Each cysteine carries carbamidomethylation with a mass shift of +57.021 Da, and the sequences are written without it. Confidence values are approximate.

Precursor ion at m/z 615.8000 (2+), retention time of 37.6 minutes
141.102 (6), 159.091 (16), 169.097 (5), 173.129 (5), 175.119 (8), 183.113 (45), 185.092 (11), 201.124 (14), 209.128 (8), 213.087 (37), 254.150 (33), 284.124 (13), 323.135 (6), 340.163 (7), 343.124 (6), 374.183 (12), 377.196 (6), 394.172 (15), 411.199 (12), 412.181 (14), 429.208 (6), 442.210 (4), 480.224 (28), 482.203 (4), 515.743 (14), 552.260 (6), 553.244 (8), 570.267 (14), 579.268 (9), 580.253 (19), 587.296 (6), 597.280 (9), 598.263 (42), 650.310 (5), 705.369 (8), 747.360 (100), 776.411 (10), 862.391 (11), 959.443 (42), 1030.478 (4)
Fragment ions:
175.119 → y1
579.268 → y4
650.310 → y5
747.360 → y6
374.183 → y6^2
862.391 → y7
959.443 → y8
480.224 → y8^2
1030.478 → y9
515.743 → y9^2
201.124 → b2
183.113 → b2-H2O
254.150 → b3-H2O
173.129 → a2
141.102 → int. AP-CO
169.097 → int. AP
185.092 → int. PD-CO
213.087 → int. PD
284.124 → int. APD
159.091 → immonium W
Match: LSAPDPAWM(ox)AR
Probability correct: 0.98
Mods: oxidation on M9
Elemental formula: C54H83N15O16S
Precursor mass error: -0.7 ppm
Explained intensity: 67%
From protein: Protocadherin-12 (PCDH12, Q9NPG4)
Location: 1050-1060
Protein's organism: Homo sapiens
Observed mass: 1229.585 Da

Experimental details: The sample analysed here came from Homo sapiens. The peptides result from digestion with trypsin. Fragmented using HCD.